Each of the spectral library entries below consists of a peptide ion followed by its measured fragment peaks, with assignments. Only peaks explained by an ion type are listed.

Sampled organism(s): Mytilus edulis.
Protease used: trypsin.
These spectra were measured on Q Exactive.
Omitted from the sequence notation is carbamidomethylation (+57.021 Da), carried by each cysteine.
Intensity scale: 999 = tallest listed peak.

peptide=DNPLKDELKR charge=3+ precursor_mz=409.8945
> 86.097 999 <Imm-L/I>
> 87.055 109 <Imm-N>
> 88.039 283 <a1>
> 102.055 121 <Imm-E>
> 158.092 27 <y1-17>
> 175.118 447 <y1>
> 200.139 49 <y3-17(2+)>
> 202.082 107 <a2>
> 208.652 99 <y3(2+)>
> 212.066 98 <b2-18>
> 213.050 172 <b2-17>
> 215.138 136 <internal EL-28>
> 230.076 138 <b2>
> 242.185 48 <internal LK>
> 243.133 65 <internal EL>
> 244.128 49 <internal KD>
> 264.167 90 <y4-18(2+)>
> 286.186 53 <y2-17>
> 303.213 192 <y2>
> 330.686 27 <y5(2+)>
> 333.537 181 <y8(3+)>
> 386.222 86 <y6-17(2+)>
> 394.734 257 <y6(2+)>
> 416.298 119 <y3>
> 451.276 178 <y7(2+)>
> 499.802 589 <y8(2+)>
> 545.339 190 <y4>
> 660.367 523 <y5>
> 788.463 471 <y6>
> 901.544 242 <y7>
Confidence: 99%

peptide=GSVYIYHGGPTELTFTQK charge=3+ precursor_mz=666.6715
> 147.113 302 <y1>
> 195.088 78 <internal HG>
> 203.101 135 <internal TE-28>
> 212.102 157 <internal GGP>
> 213.086 76 <internal TE-18>
> 215.138 67 <internal LT>
> 226.118 609 <b3-18>
> 230.113 177 <internal TQ>
> 231.096 65 <internal TE>
> 235.143 173 <internal VY-28>
> 244.128 136 <b3>
> 249.159 349 <internal YI-28>
> 252.108 67 <internal HGG>
> 257.159 160 <y2-18>
> 258.144 348 <y2-17>
> 263.138 138 <internal VY>
> 273.134 147 <internal YH-28>
> 275.170 226 <y2>
> 277.153 312 <internal YI>
> 301.129 357 <internal YH>
> 358.149 120 <internal YHG>
> 376.219 510 <y3>
> 414.212 206 <internal IYH>
> 523.287 445 <y4>
> 577.277 139 <internal YIYH>
> 606.317 80 <y5-18>
> 624.332 558 <y5>
> 649.335 164 <y12-18(2+)>
> 658.335 483 <y12(2+)>
> 737.417 322 <y6>
> 739.866 280 <y13(2+)>
> 796.395 133 <y14(2+)>
> 866.453 174 <y7>
> 868.927 70 <y15-18(2+)>
> 877.423 70 <b8>
> 877.945 269 <y15(2+)>
> 878.442 356 <y15(2+) iso1>
> 1064.555 179 <y9>
> 1121.586 264 <y10>
> 1160.591 153 <y11-18>
> 1178.600 999 <y11>
> 1261.586 62 <b12>
> 1315.674 275 <y12>
Confidence: 99%

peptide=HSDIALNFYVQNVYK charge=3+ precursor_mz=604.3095
> 129.102 267 <y1-18>
> 130.086 160 <y1-17>
> 136.075 693 <Imm-Y>
> 147.112 300 <y1>
> 200.139 40 <internal LN-28>
> 225.098 145 <b2>
> 228.133 218 <internal LN>
> 234.124 216 <internal NF-28>
> 243.108 124 <internal QN>
> 262.118 50 <internal NF>
> 310.176 267 <y2>
> 322.114 92 <b3-18>
> 340.124 238 <b3>
> 342.175 245 <internal VQN>
> 409.245 55 <y3>
> 425.212 103 <a4>
> 441.248 79 <internal VQNV>
> 453.209 309 <b4>
> 496.251 122 <a5>
> 505.239 109 <internal YVQN>
> 506.237 141 <b5-18>
> 523.284 134 <y4>
> 524.244 999 <b5>
> 609.332 108 <a6>
> 619.323 53 <b6-18>
> 634.321 218 <y5-17>
> 637.331 415 <b6>
> 651.346 295 <y5>
> 723.377 48 <a7>
> 733.367 49 <b7-18>
> 734.355 118 <b7-17>
> 750.414 586 <y6>
> 751.376 550 <b7>
> 898.438 191 <b8>
> 913.475 357 <y7>
> 1044.471 79 <b9-17>
> 1060.538 51 <y8>
> 1061.513 99 <b9>
Confidence: 99%

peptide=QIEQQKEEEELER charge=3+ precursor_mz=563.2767
> 158.092 80 <y1-17>
> 175.118 764 <y1>
> 214.154 353 <a2>
> 224.138 219 <b2-18>
> 225.123 121 <b2-17>
> 304.161 339 <y2>
> 353.182 105 <b3-18>
> 354.165 125 <b3-17>
> 417.245 548 <y3>
> 481.241 127 <b4-18>
> 531.255 123 <y8(2+)>
> 546.287 577 <y4>
> 557.271 357 <precursor-18(3+)>
> 586.280 252 <y9-18(2+)>
> 609.293 265 <b5-18>
> 650.314 115 <y10-18(2+)>
> 650.805 343 <y10-17(2+)>
> 675.330 753 <y5>
> 714.830 105 <y11-18(2+)>
> 723.836 124 <y11(2+)>
> 786.363 253 <y6-18>
> 804.369 888 <y6>
> 915.408 241 <y7-18>
> 933.414 999 <y7>
> 1061.508 341 <y8>
Confidence: 99%

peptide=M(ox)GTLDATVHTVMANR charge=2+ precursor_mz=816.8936
> 141.065 138 <b2-64>
> 175.118 164 <y1>
> 187.145 38 <internal TL-28>
> 201.122 24 <internal TV>
> 205.063 464 <b2>
> 215.138 23 <internal TL>
> 237.134 26 <internal VH>
> 242.114 131 <b3-64>
> 272.134 25 <y2-17>
> 278.115 41 <a3>
> 288.099 200 <b3-18>
> 289.160 75 <y2>
> 306.110 226 <b3>
> 338.182 27 <internal TVH>
> 343.171 25 <y3-17>
> 355.195 21 <b4-64>
> 360.197 165 <y3>
> 387.186 27 <internal GTLD>
> 401.185 66 <b4-18>
> 405.704 34 <y7-18(2+)>
> 414.710 77 <y7(2+)>
> 419.192 25 <b4>
> 455.241 21 <y8-18(2+)>
> 464.244 24 <y8(2+)>
> 470.221 86 <b5-64>
> 491.238 298 <y4>
> 516.208 34 <b5-18>
> 534.221 65 <b5>
> 550.282 40 <y10(2+)>
> 573.279 22 <y5-17>
> 587.245 24 <b6-18>
> 590.306 215 <y5>
> 664.340 40 <y12(2+)>
> 688.297 81 <b7-18>
> 691.353 484 <y6>
> 714.861 38 <y13(2+)>
> 743.368 27 <y14(2+)>
> 784.897 243 <precursor-64(2+)>
> 787.363 32 <b8-18>
> 807.890 76 <precursor-18(2+)>
> 808.382 78 <precursor-17(2+)>
> 810.404 122 <y7-18>
> 811.386 30 <y7-17>
> 828.412 999 <y7>
> 927.477 491 <y8>
> 1010.526 33 <y9-18>
> 1028.529 521 <y9>
> 1081.560 38 <y10-18>
> 1082.542 34 <y10-17>
> 1099.562 602 <y10>
> 1196.588 67 <y11-18>
> 1197.572 68 <y11-17>
> 1214.590 694 <y11>
> 1327.671 325 <y12>
> 1428.711 26 <y13>
> 1485.748 35 <y14>
Confidence: 99%

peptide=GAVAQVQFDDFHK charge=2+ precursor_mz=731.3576
> 101.071 225 <a2>
> 110.071 430 <Imm-H>
> 120.080 247 <Imm-F>
> 129.065 108 <b2>
> 129.102 418 <y1-18>
> 130.086 114 <y1-17>
> 143.117 82 <internal AV-28>
> 147.112 230 <y1>
> 171.112 148 <internal AV>
> 200.102 399 <internal AQ>
> 200.138 134 <a3>
> 228.133 999 <b3>
> 266.160 200 <y2-18>
> 271.175 90 <a4>
> 284.170 352 <y2>
> 285.133 166 <internal FH>
> 299.170 503 <b4>
> 356.191 61 <internal QVQ>
> 400.160 77 <internal DFH>
> 410.200 83 <b5-17>
> 427.226 131 <b5>
> 431.238 263 <y3>
> 526.294 64 <b6>
> 546.267 211 <y4>
> 573.266 58 <y9-18(2+)>
> 573.760 36 <y9-17(2+)>
> 661.289 207 <y5>
> 808.357 415 <y6>
> 918.401 252 <y7-18>
> 919.392 451 <y7-17>
> 936.419 377 <y7>
> 1035.481 615 <y8>
> 1145.528 109 <y9-18>
> 1146.518 239 <y9-17>
> 1163.546 143 <y9>
> 1217.549 39 <y10-17>
> 1234.574 314 <y10>
Confidence: 99%